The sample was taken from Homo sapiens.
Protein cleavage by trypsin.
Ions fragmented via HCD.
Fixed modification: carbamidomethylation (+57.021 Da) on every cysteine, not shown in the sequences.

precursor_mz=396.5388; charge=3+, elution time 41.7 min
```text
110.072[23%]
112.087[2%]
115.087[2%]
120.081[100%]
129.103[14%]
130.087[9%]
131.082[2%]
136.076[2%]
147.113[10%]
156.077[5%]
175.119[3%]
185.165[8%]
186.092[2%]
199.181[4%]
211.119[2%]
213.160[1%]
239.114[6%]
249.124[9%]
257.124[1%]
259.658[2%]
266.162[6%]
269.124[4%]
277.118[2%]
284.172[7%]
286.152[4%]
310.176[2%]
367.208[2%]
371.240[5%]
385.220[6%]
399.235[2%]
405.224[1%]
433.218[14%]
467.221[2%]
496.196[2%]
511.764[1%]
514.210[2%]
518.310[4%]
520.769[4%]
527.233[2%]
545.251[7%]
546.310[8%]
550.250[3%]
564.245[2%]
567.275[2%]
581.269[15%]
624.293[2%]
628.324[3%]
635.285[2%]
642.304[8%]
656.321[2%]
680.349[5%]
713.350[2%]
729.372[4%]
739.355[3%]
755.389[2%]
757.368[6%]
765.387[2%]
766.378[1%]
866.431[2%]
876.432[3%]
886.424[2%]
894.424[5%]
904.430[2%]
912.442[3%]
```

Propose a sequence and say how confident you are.
FERLPCTHK [0.99]

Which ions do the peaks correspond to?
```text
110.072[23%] immonium H
112.087[2%] immonium R-NH3
115.087[2%] ?
120.081[100%] immonium F
129.103[14%] y1-H2O
130.087[9%] y1-NH3
131.082[2%] ?
136.076[2%] ?
147.113[10%] y1
156.077[5%] ?
175.119[3%] ?
185.165[8%] ?
186.092[2%] ?
199.181[4%] ?
211.119[2%] int TH-CO
213.160[1%] ?
239.114[6%] int TH
249.124[9%] a2
257.124[1%] ?
259.658[2%] ?
266.162[6%] y2-H2O
269.124[4%] ?
277.118[2%] b2
284.172[7%] y2
286.152[4%] int ER
310.176[2%] ?
367.208[2%] y3-H2O
371.240[5%] ?
385.220[6%] y3
399.235[2%] int ERL
405.224[1%] a3
433.218[14%] b3
467.221[2%] ?
496.196[2%] int PCTH
511.764[1%] y8-H2O++
514.210[2%] ?
518.310[4%] ?
520.769[4%] y8++
527.233[2%] ?
545.251[7%] y4
546.310[8%] ?
550.250[3%] ?
564.245[2%] ?
567.275[2%] ?
581.269[15%] ?
624.293[2%] y5-H2O
628.324[3%] ?
635.285[2%] ?
642.304[8%] y5
656.321[2%] ?
680.349[5%] ?
713.350[2%] ?
729.372[4%] ?
739.355[3%] ?
755.389[2%] y6
757.368[6%] ?
765.387[2%] ?
766.378[1%] ?
866.431[2%] ?
876.432[3%] ?
886.424[2%] b7-H2O
894.424[5%] ?
904.430[2%] b7
912.442[3%] ?
```

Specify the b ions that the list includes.
b2, b3 and b7.

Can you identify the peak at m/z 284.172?
For m/z 284.172, the assignment is y2: the last 2 residues (HK), charge 1+.

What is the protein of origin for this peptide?
rRNA-processing protein FCF1 homolog (FCF1, Q9Y324), residues 129 to 137.

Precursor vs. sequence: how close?
The error is +2.4 ppm, given a calculated m/z of 396.5378.